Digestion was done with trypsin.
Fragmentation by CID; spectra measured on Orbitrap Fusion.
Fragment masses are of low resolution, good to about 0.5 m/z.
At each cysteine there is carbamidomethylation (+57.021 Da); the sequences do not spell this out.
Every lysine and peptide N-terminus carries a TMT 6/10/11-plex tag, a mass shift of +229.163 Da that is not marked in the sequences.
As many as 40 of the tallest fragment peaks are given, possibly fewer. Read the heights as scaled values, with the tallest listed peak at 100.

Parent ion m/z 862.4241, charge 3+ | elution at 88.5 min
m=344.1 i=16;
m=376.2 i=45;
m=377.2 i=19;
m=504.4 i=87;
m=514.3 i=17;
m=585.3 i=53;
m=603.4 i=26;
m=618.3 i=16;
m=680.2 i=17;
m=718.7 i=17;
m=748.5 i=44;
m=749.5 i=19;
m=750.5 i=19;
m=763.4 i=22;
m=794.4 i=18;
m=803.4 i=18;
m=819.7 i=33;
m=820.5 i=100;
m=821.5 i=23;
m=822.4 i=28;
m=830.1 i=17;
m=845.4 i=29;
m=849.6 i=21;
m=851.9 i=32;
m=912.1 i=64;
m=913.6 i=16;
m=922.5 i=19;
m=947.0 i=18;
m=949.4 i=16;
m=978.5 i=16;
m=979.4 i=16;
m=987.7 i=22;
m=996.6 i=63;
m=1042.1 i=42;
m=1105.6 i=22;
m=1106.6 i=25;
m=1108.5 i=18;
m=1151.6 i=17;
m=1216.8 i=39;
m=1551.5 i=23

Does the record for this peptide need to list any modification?
None.

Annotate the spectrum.
344.1 is b1, 376.2 is y1, 504.4 is y2, 514.3 is b3, 585.3 is b4, 603.4 is y3, 618.3 is b9++, 718.7 is b11++, 748.5 is b5, 749.5 is b5 isotope, 763.4 is y4, 803.4 is y5-NH3, 819.7 is b13++, 820.5 is y5, 821.5 is y5 isotope, 849.6 is b6, 912.1 is b15++, 978.5 is b7, 1105.6 is b18++, 1106.6 is b8

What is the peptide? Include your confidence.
{"NVAAYTEQEEADSQGCVQK": "confident, 99%"}

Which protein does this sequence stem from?
Golgin subfamily A member 4 (GOLGA4, Q13439), residues 1714 to 1732.